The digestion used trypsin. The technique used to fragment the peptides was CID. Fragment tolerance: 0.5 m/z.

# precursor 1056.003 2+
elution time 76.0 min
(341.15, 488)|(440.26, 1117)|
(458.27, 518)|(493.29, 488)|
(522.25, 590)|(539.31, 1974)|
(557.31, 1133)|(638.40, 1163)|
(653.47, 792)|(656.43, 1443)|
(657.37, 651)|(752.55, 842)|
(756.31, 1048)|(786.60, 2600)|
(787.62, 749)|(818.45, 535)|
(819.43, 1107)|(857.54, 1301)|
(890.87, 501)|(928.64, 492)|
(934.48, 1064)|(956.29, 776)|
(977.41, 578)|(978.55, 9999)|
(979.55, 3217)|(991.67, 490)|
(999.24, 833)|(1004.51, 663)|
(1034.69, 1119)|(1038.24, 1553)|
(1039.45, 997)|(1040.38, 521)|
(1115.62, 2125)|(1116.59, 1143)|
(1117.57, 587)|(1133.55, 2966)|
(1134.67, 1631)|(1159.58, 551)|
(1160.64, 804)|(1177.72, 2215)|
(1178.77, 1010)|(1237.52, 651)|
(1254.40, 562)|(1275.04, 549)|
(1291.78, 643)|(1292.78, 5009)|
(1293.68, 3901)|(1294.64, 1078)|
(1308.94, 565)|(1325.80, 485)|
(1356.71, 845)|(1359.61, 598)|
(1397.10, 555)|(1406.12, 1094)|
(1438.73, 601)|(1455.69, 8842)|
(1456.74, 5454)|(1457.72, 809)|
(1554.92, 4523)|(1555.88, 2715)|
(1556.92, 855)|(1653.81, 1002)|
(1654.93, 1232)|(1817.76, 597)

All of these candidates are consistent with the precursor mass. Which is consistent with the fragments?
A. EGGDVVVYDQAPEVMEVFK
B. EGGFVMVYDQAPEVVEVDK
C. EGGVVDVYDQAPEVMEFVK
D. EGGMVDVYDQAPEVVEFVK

(A)
The number of matched b and y ions is 18 for A, 5 for B, 15 for C and 4 for D.

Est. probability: 0.99
Interpreted peaks:
b4-H2O 341.15
b5-H2O 440.26
b5 458.27
y4 522.25
b6-H2O 539.31
b6 557.31
b7-H2O 638.40
y5 653.47
b7 656.43
b7 iso1 657.37
y6 752.55
y14-H2O++ 818.45
b8 819.43
b9 934.48
y8 978.55
y8 iso1 979.55
y18++ 991.67
b11-H2O 1115.62
b11-H2O iso1 1116.59
b11 1133.55
b11 iso1 1134.67
y10-H2O 1159.58
y10-NH3 1160.64
y10 1177.72
y10 iso1 1178.77
y11 1292.78
y11 iso1 1293.68
b13 1359.61
y12-NH3 1438.73
y12 1455.69
y12 iso1 1456.74
y13 1554.92
y13 iso1 1555.88
y14 1653.81
y14 iso1 1654.93
b17 1817.76